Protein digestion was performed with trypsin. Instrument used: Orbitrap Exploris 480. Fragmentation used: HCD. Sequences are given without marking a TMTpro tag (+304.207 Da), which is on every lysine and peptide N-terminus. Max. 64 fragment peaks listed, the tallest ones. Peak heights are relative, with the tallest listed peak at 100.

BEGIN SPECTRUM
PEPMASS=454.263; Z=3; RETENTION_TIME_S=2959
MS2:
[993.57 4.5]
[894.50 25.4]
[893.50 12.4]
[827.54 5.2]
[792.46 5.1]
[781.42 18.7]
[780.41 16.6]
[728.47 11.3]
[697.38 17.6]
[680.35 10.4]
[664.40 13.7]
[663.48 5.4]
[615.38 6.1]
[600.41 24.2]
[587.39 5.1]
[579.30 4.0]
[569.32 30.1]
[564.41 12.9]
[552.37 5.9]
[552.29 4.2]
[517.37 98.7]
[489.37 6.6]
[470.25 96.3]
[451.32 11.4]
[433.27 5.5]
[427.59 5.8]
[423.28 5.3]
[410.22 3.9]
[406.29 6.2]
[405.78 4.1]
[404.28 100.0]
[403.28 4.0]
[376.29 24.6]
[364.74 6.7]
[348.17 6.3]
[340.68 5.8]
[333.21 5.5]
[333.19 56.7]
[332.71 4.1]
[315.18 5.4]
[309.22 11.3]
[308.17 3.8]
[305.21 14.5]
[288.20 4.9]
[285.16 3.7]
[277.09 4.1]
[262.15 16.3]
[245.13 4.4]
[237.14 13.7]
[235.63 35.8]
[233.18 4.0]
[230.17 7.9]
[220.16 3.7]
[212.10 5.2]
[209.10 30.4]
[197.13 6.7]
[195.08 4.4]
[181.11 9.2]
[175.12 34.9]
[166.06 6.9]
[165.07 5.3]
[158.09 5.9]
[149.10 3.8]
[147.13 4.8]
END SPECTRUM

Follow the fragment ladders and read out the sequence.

Precursor record: m/z 454.263 | charge 3+ | neutral mass 1359.767 Da.

y ions: C-terminus first, starting mass water plus a proton (19.018):
y1 175.12: +156.10 = R
y2 262.15: +87.03 = S
y3 333.19: +71.04 = A
y4 470.25: +137.06 = H
y5 569.32: +99.07 = V
y6 697.38: +128.06 = Q
Remaining mass between the last y ion and MH+: 663.39 = an unassigned stretch

The b ladder begins at 1.007 (a proton) and is read from the N-terminus:
b1 404.28: +403.27 = V with the terminal +304.21
b2 517.37: +113.09 = L/I
b3 664.40: +147.03 = M(+15.99)
b4 792.46: +128.06 = Q

The peptide assignment is VLM[Oxidation]QVHASR, for which the calculated mass is 1359.762 Da. The ladders do not distinguish L from I.

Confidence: firm, 99%
Peak identities:
m/z 158.09: y1-NH3
m/z 175.12: y1
m/z 181.11: int(HA-CO)
m/z 209.10: int(HA)
m/z 235.63: y4++
m/z 237.14: int(VH)
m/z 245.13: y2-NH3
m/z 262.15: y2
m/z 285.16: y5++
m/z 305.21: tag ion
m/z 308.17: int(VHA)
m/z 315.18: y3-H2O
m/z 333.19: y3
m/z 340.68: y6-NH3++
m/z 376.29: a1
m/z 404.28: b1
m/z 470.25: y4
m/z 489.37: a2
m/z 517.37: b2
m/z 552.29: y5-NH3
m/z 569.32: y5
m/z 600.41: b3-CH4SO
m/z 664.40: b3
m/z 680.35: y6-NH3
m/z 697.38: y6
m/z 728.47: b4-CH4SO
m/z 780.41: y7-CH4SO
m/z 792.46: b4
m/z 827.54: b5-CH4SO
m/z 893.50: y8-CH4SO